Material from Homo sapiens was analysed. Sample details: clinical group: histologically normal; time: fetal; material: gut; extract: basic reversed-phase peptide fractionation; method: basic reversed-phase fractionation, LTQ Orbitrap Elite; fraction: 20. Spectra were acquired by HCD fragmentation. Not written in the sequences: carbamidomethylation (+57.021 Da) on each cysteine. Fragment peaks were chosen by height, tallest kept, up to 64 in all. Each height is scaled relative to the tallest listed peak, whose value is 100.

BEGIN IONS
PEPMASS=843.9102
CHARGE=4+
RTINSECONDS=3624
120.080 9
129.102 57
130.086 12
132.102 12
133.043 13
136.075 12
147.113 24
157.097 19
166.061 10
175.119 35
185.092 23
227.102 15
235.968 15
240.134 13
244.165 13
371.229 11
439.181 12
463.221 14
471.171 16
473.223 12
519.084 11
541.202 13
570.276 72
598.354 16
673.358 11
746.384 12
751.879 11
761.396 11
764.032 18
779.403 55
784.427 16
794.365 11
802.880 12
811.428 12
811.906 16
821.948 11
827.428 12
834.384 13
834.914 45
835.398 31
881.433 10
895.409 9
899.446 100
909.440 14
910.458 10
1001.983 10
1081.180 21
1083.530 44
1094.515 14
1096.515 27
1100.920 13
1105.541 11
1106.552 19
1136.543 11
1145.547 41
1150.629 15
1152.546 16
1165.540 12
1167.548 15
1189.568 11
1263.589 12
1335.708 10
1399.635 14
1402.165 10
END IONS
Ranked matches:
1. KELGGLEGDPSPEEDEGIQKASPLTHSPPDEL isolated at M+1 [80%]
2. KELGGLEGDPSPEEDEGIQ[Deamidated]KASPLTHSPPDEL [5%]
Protein match: Protein canopy homolog 3 (CNPY3, Q9BT09) | Residues: 247-278 | Protein's organism: Homo sapiens
Assignments for the first candidate: 132.102 -> y1, 240.134 -> b2-H2O, 371.229 -> b3, 439.181 -> int PPDE, 471.171 -> int PEED, 473.223 -> y4, 570.276 -> y5, 598.354 -> b6, 751.879 -> y14-NH3²⁺, 794.365 -> y7, 881.433 -> b9-H2O, 895.409 -> y8, 899.446 -> b9, 1083.530 -> b11, 1096.515 -> y20²⁺, 1105.541 -> y10, 1106.552 -> y10+i